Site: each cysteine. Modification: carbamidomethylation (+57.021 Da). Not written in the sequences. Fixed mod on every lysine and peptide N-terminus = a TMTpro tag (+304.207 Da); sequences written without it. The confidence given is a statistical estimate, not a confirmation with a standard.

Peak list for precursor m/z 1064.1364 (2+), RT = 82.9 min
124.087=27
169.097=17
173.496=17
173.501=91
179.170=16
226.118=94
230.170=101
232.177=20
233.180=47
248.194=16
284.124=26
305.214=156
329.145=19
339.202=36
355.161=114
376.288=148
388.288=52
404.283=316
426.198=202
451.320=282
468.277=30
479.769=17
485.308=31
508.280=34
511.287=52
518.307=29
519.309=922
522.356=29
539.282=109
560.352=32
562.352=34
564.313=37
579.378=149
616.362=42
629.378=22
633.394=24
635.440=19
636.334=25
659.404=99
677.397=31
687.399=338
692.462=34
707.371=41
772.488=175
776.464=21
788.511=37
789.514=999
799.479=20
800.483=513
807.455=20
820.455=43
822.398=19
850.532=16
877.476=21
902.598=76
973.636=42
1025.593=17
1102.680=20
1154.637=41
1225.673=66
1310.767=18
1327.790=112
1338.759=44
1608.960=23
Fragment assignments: y1 +K at 451.32, y2 +Q at 579.38, y3 +L at 692.46, y4 +P at 789.51, y5 +I at 902.60, y6 +A at 973.64, y7 +E at 1102.68, y9 +PQ at 1327.79, y12 +PAL at 1608.96, b1 +V at 404.28, b2 +D at 519.31, b3 +P at 616.36, b4 +A at 687.40, b5 +L at 800.48, b7 +PQ at 1025.59, b8 +E at 1154.64, b9 +A at 1225.67, b10 +I at 1338.76, y2-NH3 at 562.35, y4-NH3 at 772.49, y9-NH3 at 1310.77, a1 at 376.29, a4 at 659.40, int(PA) at 169.10, int(PQ) at 226.12, int(DPA) at 284.12, int(QEA) at 329.15, int(LPQ) at 339.20, int(PQE) at 355.16, int(PQEA) at 426.20, int(PQEAI) at 539.28, int(PALPQE) at 636.33, tag ion at 305.21
Assignment: VDPALPQEAIPLQK 0.99
Mods: only the fixed ones; Molecular formula: C85[13C]14H165N19[15N]4O27; Theoretical neutral mass: 2126.2596 Da; Precursor error: -0.7 ppm; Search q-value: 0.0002; Protein: Extracellular matrix protein 1 (Ecm1, Q62894); Protein's organism: Rattus norvegicus; Order taken from the database: P6-Q7

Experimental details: Sample organism: Rattus norvegicus. Experimental condition: material: whole brain. Proteins were subjected to digestion with trypsin. Instrument and fragmentation method: Orbitrap Fusion, HCD.